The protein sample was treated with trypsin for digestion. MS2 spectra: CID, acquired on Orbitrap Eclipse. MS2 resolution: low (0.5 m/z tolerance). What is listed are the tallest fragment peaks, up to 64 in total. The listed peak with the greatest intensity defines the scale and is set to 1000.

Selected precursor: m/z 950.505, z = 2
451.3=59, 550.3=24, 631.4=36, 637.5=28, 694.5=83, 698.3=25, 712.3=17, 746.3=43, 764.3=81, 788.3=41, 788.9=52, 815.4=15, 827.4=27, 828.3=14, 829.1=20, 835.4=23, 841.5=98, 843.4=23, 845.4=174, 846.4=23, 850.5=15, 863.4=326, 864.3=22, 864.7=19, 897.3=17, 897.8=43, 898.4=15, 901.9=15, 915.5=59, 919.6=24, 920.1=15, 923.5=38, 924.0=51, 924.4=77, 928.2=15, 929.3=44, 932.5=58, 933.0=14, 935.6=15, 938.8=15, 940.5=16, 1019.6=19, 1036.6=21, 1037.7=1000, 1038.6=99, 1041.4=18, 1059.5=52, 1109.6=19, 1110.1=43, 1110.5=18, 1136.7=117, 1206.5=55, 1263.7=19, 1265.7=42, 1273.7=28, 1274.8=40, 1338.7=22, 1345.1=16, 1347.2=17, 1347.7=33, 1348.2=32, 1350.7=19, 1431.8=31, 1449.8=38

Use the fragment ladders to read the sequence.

Precursor record: m/z 950.505 | charge 2+ | neutral mass 1898.995 Da.

y ladder, starting at 19.018 for water plus a proton, read from the C-terminus:
y1 451.3: +432.3 = K(+304.21)
y2 550.3: +99.0 = V
y3 637.5: +87.2 = S
y4 694.5: +57.0 = G
y5 841.5: +147.0 = F
y6 940.5: +99.0 = V
y7 1037.7: +97.2 = P
y8 1136.7: +99.0 = V
y9 1265.7: +129.0 = E
Delta (MH+ - last y): 634.3 = a stretch of undetermined residues

b series | from N-terminus | start H+ (1.007):
b? 764.3: +763.3 = a stretch of undetermined residues
b? 863.4: +99.1 = V
b? 1059.5: +196.1 = a gap that fits P + V (order open)
b? 1206.5: +147.0 = F
b? 1449.8: +243.3 = a gap that fits D + Q, or E + N, or G + W, or R + S (order open)
Subtract the last b ion from the whole peptide (MH+, less water): 432.2 = K(+304.21)

Partial sequence: <634.3>EVPVFGSVK[TMTpro].

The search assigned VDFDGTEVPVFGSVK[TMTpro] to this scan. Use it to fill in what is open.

634.3: VDFDGT, 634.260 by calculation
Total: 1898.995 Da calculated, 1898.995 Da from the precursor.

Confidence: 0.99
Peak annotations:
* 451.3 = y1+
* 550.3 = y2+
* 637.5 = y3+
* 694.5 = y4+
* 746.3 = b7-H2O+
* 764.3 = b7+
* 835.4 = a8+
* 841.5 = y5+
* 843.4 = y13++
* 845.4 = b8-H2O+
* 846.4 = b8-H2O+ iso1
* 863.4 = b8+
* 864.3 = b8+ iso1
* 923.5 = y6-NH3+
* 932.5 = a9+
* 940.5 = y6+
* 1037.7 = y7+
* 1038.6 = y7+ iso1
* 1059.5 = b10+
* 1136.7 = y8+
* 1206.5 = b11+
* 1265.7 = y9+
* 1431.8 = b14-H2O+
* 1449.8 = b14+